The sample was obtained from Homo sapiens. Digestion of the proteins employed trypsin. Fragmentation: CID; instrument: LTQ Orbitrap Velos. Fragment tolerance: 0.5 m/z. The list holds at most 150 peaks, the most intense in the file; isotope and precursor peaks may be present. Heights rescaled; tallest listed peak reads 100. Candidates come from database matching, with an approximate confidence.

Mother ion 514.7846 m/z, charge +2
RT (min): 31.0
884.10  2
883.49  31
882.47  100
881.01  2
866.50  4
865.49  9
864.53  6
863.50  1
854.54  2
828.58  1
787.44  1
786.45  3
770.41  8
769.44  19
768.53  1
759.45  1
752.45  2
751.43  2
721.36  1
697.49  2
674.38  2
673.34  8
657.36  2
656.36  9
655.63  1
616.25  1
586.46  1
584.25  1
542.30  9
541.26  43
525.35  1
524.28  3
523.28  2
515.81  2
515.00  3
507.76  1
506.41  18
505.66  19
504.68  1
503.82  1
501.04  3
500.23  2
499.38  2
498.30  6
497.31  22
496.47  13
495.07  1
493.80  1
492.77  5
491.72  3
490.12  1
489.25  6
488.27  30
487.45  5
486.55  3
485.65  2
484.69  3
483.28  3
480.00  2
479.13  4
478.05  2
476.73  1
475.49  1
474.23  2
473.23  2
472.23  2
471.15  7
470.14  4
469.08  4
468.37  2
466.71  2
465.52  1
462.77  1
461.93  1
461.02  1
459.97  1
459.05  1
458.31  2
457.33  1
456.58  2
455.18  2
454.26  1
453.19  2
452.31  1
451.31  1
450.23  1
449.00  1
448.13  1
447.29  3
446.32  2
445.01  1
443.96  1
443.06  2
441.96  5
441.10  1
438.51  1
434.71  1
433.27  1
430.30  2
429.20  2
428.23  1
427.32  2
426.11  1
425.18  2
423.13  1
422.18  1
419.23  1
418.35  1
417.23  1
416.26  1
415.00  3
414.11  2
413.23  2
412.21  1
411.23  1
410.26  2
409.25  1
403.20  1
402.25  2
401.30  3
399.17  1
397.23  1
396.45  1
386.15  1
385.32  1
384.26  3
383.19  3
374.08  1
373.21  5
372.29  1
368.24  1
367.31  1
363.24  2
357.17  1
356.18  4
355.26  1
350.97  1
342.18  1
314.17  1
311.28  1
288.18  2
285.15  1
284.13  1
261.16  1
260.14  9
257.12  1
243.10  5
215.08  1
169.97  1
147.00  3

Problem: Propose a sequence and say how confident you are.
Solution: LEIGQDLIQ, very high, 99%

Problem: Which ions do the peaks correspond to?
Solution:
147.00 y1
260.14 y2
373.21 y3
374.08 y3 isotope
413.23 b4
470.14 y4-H2O
488.27 y4
489.25 y4 isotope
505.66 precursor-H2O 2+
523.28 b5-H2O
524.28 b5-NH3
525.35 b5-NH3 isotope
541.26 b5
542.30 b5 isotope
656.36 b6
657.36 b6 isotope
673.34 y6
674.38 y6 isotope
769.44 b7
770.41 b7 isotope
786.45 y7
787.44 y7 isotope
864.53 b8-H2O
865.49 b8-NH3
866.50 b8-NH3 isotope
882.47 b8
883.49 b8 isotope

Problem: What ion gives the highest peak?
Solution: m/z 882.47 corresponds to b8, i.e. the first 8 residues (LEIGQDLI), charge 1+.

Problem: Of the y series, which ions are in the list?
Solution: y1, y2, y3, y4, y6 and y7.

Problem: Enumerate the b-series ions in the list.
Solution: b4, b5, b6, b7 and b8.

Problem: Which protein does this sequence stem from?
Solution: Collagen alpha-3(VI) chain (COL6A3, P12111), residues 475 to 483.